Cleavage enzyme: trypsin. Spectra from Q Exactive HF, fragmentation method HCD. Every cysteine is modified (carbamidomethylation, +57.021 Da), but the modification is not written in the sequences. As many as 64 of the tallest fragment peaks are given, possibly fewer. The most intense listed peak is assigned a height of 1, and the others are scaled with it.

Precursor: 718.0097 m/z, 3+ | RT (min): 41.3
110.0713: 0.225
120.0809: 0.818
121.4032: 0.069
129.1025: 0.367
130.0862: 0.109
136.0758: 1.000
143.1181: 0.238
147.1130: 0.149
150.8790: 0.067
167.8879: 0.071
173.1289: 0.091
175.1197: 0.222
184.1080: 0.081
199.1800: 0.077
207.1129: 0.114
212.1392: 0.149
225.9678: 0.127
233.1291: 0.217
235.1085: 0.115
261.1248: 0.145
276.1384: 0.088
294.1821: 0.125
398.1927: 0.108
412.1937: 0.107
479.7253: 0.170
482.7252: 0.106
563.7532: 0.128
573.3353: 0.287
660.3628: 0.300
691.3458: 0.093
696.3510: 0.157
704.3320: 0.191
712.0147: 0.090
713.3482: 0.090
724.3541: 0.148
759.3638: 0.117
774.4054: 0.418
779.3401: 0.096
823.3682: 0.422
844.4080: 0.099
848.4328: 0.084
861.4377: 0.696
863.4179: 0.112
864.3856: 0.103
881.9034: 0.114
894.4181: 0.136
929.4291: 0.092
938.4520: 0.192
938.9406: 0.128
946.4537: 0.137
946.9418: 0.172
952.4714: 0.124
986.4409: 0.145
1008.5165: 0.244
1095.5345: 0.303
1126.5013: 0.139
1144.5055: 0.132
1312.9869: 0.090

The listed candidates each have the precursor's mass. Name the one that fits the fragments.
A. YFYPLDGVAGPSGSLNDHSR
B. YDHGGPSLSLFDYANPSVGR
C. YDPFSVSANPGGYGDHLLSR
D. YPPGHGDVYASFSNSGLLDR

The answer is YPPGHGDVYASFSNSGLLDR, option D. Number of matched b and y ions: 2 for A, 1 for B, 1 for C and 13 for D.

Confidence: almost certain
Annotated peaks: 110.0713: H immonium | 120.0809: F immonium | 136.0758: Y immonium | 175.1197: y_1+ | 207.1129: YA-CO internal | 233.1291: a_2+ | 235.1085: YA internal | 261.1248: b_2+ | 412.1937: b_8++ | 563.7532: b_11-H2O++ | 573.3353: y_5+ | 660.3628: y_6+ | 712.0147: precursor-H2O+++ | 774.4054: y_7+ | 823.3682: b_8+ | 844.4080: y_8-NH3+ | 861.4377: y_8+ | 946.4537: y_18++ | 986.4409: b_9+ | 1008.5165: y_9+ | 1095.5345: y_10+ | 1126.5013: b_11-H2O+ | 1144.5055: b_11+